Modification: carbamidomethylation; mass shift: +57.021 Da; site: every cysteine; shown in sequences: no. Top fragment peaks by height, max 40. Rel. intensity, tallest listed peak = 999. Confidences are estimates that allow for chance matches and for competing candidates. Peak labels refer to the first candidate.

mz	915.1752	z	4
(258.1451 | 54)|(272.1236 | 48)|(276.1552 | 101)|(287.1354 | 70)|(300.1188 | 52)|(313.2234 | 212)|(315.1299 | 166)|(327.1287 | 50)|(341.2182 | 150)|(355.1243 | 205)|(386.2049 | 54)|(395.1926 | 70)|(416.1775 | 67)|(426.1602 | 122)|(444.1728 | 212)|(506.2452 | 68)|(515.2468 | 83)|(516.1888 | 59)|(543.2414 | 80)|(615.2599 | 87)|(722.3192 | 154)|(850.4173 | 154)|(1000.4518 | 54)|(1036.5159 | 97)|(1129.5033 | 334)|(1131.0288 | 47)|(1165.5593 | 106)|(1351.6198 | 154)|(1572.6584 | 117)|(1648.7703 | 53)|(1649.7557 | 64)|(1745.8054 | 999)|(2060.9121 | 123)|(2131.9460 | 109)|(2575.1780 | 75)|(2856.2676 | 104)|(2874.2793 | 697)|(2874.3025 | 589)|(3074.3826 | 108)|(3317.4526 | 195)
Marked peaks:
* 276.1552 = y2+
* 506.2452 = y4+
* 722.3192 = y6+
* 850.4173 = y7+
* 1036.5159 = y9+
* 1165.5593 = y10+
* 1351.6198 = y12+
* 1745.8054 = y16+
* 2060.9121 = y19+
* 2131.9460 = y20+
* 2575.1780 = y24+
* 2874.3025 = y27+
* 3074.3826 = y29+
* 3317.4526 = y32+
* 341.2182 = b4+
* 258.1451 = y2-H2O+
* 2856.2676 = y27-H2O+
* 313.2234 = a4+
* 272.1236 = internal VN(deam)G
* 300.1188 = internal PSD
* 315.1299 = internal N(deam)GAA
* 386.2049 = internal KAGE
* 395.1926 = internal EPPA
* 615.2599 = internal PSDSEV
Sequences that fit:
  AGIVN(deam)GAAEPSDSEVKAGEEPPAEGEESVKSETEEK: 75%
  something else: 25%
Observed mass: 3656.672 Da

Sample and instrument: Taxon: Verticillium dahliae JR2. The study examines how the transcription factor Vta3 of the tomato wilt fungus Verticillium dahliae controls virulence genes and the regulator Mtf1. For proteomics, GFP-Trap pull-downs from the wild type, a free-GFP strain and a Vta3-GFP strain tested whether Mtf1 co-purifies with Vta3. Experimental condition: strain: JR2; material: mycelium; medium: potato dextrose medium; time: 5 days growth; extract: GFP-Trap pull-down eluate. Proteolytic enzyme: trypsin. Recorded on Q Exactive HF. The software merged each recognised isotope cluster into one peak at charge 1.